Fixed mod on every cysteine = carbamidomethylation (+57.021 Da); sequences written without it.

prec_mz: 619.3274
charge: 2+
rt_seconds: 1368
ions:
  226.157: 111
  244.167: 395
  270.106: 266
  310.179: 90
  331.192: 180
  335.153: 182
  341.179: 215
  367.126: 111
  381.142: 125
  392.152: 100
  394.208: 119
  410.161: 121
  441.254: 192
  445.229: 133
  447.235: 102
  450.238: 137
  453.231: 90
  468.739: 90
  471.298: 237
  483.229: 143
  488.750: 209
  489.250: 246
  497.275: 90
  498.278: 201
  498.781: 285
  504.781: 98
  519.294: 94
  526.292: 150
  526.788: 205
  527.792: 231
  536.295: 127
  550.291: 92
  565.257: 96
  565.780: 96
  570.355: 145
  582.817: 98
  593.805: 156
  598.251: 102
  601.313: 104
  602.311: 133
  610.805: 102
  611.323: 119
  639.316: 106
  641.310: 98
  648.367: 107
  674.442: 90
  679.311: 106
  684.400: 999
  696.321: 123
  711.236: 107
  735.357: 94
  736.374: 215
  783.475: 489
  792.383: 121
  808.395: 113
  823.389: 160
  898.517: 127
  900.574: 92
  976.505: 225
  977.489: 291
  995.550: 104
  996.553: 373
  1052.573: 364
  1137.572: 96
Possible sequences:
1. GQGPDVNVNLPK, probability 99%
Elemental formula: C53H88N16O18; Error: -4.8 ppm; Matched intensity: 34%; Bond coverage: 8 of 11; Observed mass: 1236.640 Da
Ions assigned: 684.400 y6, 783.475 y7, 244.167 y2, 1052.573 y10, 270.106 internal GPD, 471.298 y4, 526.788 y10++, 498.278 y9++, 570.355 y5, 898.517 y8, 226.157 y2-H2O, 995.550 y9, 610.805 parent-NH3++

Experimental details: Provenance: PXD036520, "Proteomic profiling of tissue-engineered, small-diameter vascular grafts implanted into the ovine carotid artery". The sample is from Ovis aries. Proteomic profiling of biodegradable small-diameter tissue-engineered vascular grafts explanted from the sheep carotid artery after long-term implantation, to find molecular signatures of graft remodelling or failure. Grafts are compared with intact contralateral carotid arteries from the same animals. The protein sample was treated with trypsin for digestion. Instrument | timsTOF Pro.